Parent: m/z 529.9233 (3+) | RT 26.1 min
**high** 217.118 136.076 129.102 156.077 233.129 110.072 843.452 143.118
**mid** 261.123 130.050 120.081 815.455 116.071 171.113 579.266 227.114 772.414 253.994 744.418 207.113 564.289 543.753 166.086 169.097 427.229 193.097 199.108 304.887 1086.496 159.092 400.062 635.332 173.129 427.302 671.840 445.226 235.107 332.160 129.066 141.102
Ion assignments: y1 = 156.077, y2 = 227.114, y4 = 427.229, y5 = 564.289, y6 = 635.332, y10 = 1086.496, y10^2 = 543.753, y11^2 = 579.266, b2 = 171.113, a2 = 143.118, internal APY = 332.160, imm. H = 110.072, imm. Y = 136.076
Assignment: VAPYASSYNAHSIAH
Reliability: 99%
Runners-up: n/a
PTMs: none | Molecular formula: C71H102N20O22 | Mass error: +0.2 ppm | Cleavages seen: 8 of 14 | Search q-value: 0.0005 | Precursor neutral mass: 1586.748 Da | Order not fixed by the main ion series: V1-A2, P3-Y4, S6-N9, S12-I13

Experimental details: The sample was taken from Hermetia illucens. Recorded for this sample: material: whole larvae; time: fifth-instar larvae, 24 h after challenge; treatment: untreated control; extract: 8 M urea lysate, ultrafiltration filtrate (peptides). Digestion protocol: none (no protease). Spectra were recorded on Q Exactive HF-X using HCD fragmentation.